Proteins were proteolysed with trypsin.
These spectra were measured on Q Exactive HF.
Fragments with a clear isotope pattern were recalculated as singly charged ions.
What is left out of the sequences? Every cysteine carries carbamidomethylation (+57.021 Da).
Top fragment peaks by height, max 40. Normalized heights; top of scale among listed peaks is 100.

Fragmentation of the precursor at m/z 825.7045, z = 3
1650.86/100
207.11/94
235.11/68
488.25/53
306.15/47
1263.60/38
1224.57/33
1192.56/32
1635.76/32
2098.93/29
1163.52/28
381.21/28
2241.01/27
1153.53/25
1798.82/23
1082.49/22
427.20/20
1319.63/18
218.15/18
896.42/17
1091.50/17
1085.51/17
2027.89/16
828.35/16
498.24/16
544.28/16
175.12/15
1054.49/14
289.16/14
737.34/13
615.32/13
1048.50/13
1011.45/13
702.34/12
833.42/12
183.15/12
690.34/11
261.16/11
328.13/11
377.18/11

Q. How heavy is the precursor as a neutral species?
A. 2474.092 Da, calculated as (m/z − 1.00728) × 3.

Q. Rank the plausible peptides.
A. AYAAANDYGEEKTEEFAAYYAK
Match confidence: very strong

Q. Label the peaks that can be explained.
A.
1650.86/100 ?
207.11/94 a2
235.11/68 b2
488.25/53 ?
306.15/47 b3
1263.60/38 ?
1224.57/33 ?
1192.56/32 y10
1635.76/32 y14
2098.93/29 y18
1163.52/28 ?
381.21/28 y3
2241.01/27 y20
1153.53/25 ?
1798.82/23 y15
1082.49/22 ?
427.20/20 ?
1319.63/18 ?
218.15/18 y2
896.42/17 ?
1091.50/17 y9
1085.51/17 ?
2027.89/16 y17
828.35/16 ?
498.24/16 ?
544.28/16 y4
175.12/15 ?
1054.49/14 ?
289.16/14 ?
737.34/13 ?
615.32/13 y5
1048.50/13 ?
1011.45/13 ?
702.34/12 ?
833.42/12 y7
183.15/12 ?
690.34/11 ?
261.16/11 ?
328.13/11 ?
377.18/11 b4

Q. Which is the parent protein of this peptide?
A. SpcZ (SRIMR7_04370, A0ABY3YTX0), residues 159 to 180.

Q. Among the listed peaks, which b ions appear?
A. b2, b3 and b4.